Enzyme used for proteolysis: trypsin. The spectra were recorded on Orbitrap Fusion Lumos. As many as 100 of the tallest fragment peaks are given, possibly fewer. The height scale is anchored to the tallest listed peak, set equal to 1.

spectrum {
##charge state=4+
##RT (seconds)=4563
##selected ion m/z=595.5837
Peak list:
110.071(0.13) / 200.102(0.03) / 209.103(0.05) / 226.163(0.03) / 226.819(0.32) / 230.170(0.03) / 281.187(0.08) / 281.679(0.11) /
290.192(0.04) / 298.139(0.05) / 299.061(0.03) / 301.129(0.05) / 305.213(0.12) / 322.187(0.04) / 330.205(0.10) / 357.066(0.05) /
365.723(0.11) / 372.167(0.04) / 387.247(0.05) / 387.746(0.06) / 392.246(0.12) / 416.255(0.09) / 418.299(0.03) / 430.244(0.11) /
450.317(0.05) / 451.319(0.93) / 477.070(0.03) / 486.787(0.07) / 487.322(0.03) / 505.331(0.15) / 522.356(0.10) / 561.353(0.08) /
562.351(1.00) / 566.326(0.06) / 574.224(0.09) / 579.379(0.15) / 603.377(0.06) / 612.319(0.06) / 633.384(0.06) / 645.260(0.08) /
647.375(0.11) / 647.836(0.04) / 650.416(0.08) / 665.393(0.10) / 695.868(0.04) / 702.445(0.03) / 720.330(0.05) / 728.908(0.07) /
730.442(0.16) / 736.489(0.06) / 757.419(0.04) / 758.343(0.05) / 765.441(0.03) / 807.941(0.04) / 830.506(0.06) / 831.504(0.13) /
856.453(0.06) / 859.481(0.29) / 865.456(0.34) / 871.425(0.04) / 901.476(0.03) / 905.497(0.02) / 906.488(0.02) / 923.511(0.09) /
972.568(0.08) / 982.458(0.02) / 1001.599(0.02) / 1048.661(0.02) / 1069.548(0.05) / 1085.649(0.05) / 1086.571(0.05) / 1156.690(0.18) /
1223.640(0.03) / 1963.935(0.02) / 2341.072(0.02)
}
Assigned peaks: 110.071 -> imm(H), 200.102 -> internal-AQ, 209.103 -> internal-AH, 226.163 -> y1^2+, 281.679 -> y2-NH3^2+, 290.192 -> y2^2+, 298.139 -> internal-PAE, 301.129 -> internal-HY, 305.213 -> intact tag, 322.187 -> internal-LAH, 372.167 -> internal-AHY, 392.246 -> b1, 451.319 -> y1, 487.322 -> b2-H2O, 505.331 -> b2, 562.351 -> b3, 579.379 -> y2, 612.319 -> y8^2+, 633.384 -> y3-NH3, 647.375 -> b10^2+, 647.836 -> y9^2+, 650.416 -> y3, 695.868 -> y10-NH3^2+, 702.445 -> a5, 728.908 -> b11^2+, 730.442 -> b5, 757.419 -> b12^2+, 765.441 -> y4, 807.941 -> b13^2+, 856.453 -> b14-H2O^2+, 859.481 -> b6, 865.456 -> b14^2+, 905.497 -> y6-H2O, 906.488 -> y6-NH3, 923.511 -> y6, 972.568 -> b7, 1069.548 -> y7-NH3, 1085.649 -> b8, 1086.571 -> y7, 1156.690 -> b9, 1223.640 -> y8
Putative IDs:
1. [TMTpro]-SLGPAELLAHYGTDAQK[TMTpro]: 99%
Modifications: a TMTpro tag on the N-terminus and a TMTpro tag on K17
Calculated mass: 2378.3091 Da
Precursor error: -1.4 ppm
Matched intensity: 69%
Backbone bonds with an ion: 15 of 16
Protein's organism: Bdellovibrio bacteriovorus
Specificity: one end was not made by the enzyme